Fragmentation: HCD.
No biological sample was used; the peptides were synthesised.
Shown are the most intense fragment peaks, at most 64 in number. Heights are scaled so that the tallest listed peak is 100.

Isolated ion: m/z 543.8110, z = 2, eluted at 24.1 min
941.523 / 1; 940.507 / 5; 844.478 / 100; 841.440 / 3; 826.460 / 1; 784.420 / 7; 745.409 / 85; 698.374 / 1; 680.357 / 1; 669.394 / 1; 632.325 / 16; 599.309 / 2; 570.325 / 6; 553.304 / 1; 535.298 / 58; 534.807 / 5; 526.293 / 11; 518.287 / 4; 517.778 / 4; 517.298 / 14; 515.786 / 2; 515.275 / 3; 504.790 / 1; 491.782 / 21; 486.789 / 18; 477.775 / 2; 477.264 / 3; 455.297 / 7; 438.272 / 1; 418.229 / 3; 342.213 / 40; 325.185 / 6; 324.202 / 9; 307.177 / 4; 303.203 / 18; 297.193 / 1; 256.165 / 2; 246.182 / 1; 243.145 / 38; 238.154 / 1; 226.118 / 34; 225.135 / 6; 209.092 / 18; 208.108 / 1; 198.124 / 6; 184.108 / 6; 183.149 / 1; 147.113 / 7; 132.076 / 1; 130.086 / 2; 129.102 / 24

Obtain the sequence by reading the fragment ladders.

From precursor m/z 543.8110 and charge 2+, the neutral mass comes to 1085.607 Da.

y series read C-terminus first; origin at water plus a proton (19.018):
y1 147.113: +128.095 = K
y2 246.182: +99.069 = V
y3 303.203: +57.021 = G
y4 418.229: +115.026 = D
y5 517.298: +99.069 = V
y6 632.325: +115.027 = D
y7 745.409: +113.084 = L/I
y8 844.478: +99.069 = V
Spacing between the final y ion and MH+: 242.14 = a gap that may be E + L/I, or K + N (this step gives no order)

Reading from the N-terminal end, the b series starts at a proton (1.007):
b2 243.145: +242.138 = a gap that may be E + L/I, or K + N (this step gives no order)
b3 342.213: +99.068 = V
b4 455.297: +113.084 = L/I
b5 570.325: +115.028 = D
b6 669.394: +99.069 = V
b7 784.420: +115.026 = D
b8 841.440: +57.020 = G
b9 940.507: +99.067 = V
Taking water and the last b ion from MH+ leaves 128.10 = K

Sequence with mass gaps: [gap 242.138]VLDVDGVK. L is written for L/I.

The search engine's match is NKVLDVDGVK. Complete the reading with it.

Gap 242.138 -> NK (242.138)
Whole peptide: calculated 1085.608 Da, measured 1085.607.

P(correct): 0.99
What each peak is: y1-H2O+ (129.102) | y1-NH3+ (130.086) | y1+ (147.113) | b2-H2O+ (225.135) | b2-NH3+ (226.118) | b2+ (243.145) | y2+ (246.182) | y3+ (303.203) | b3-H2O+ (324.202) | b3-NH3+ (325.185) | b3+ (342.213) | y4+ (418.229) | b4-NH3+ (438.272) | b4+ (455.297) | y9++ (486.789) | y5+ (517.298) | parent-H2O++ (534.807) | parent-NH3++ (535.298) | b5-NH3+ (553.304) | b5+ (570.325) | y6+ (632.325) | b6+ (669.394) | y7+ (745.409) | b7+ (784.420) | y8-H2O+ (826.460) | b8+ (841.440) | y8+ (844.478) | b9+ (940.507)